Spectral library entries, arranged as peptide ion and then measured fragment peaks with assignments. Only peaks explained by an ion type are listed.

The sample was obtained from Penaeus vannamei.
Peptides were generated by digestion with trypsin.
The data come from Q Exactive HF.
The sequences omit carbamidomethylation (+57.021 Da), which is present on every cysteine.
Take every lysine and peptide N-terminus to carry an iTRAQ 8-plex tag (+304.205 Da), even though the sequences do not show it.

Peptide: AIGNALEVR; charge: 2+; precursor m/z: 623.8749
102.056   0.05 <imm. E>, 158.092   0.11 <y1-NH3+>, 175.119   0.60 <y1+>, 243.109   0.05 <internal GNA>,
257.161   0.14 <y2-NH3+>, 274.188   0.96 <y2+>, 305.211   0.12 <intact tag>, 376.248   1.00 <b1+>,
403.231   0.09 <y3+>, 461.340   0.06 <a2+>, 489.332   0.25 <b2+>, 516.314   0.05 <y4+>,
587.350   0.07 <y5+>, 615.366   0.08 <p-NH3++>, 660.395   0.15 <b4+>, 684.368   0.05 <y6-NH3+>,
701.395   0.06 <y6+>, 731.435   0.28 <b5+>, 758.415   0.54 <y7+>, 844.519   0.12 <b6+>,
854.472   0.06 <y8-NH3+>, 871.500   0.61 <y8+>, 973.562   0.22 <b7+>
Posterior probability: 99%

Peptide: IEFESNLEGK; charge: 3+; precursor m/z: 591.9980
102.055   0.24 <imm. E>, 305.209   0.35 <intact tag>, 418.293   0.59 <b1+>, 451.315   0.42 <y1+>,
508.337   1.00 <y2+>, 547.337   0.60 <b2+>, 619.368   0.17 <y3-H2O+>, 637.380   0.52 <y3+>,
694.406   0.29 <b3+>, 750.462   0.09 <y4+>, 823.448   0.24 <b4+>, 892.469   0.12 <b5-H2O+>,
910.476   0.11 <b5+>, 1006.510   0.09 <b6-H2O+>, 1024.523   0.40 <b6+>
Posterior probability: 99%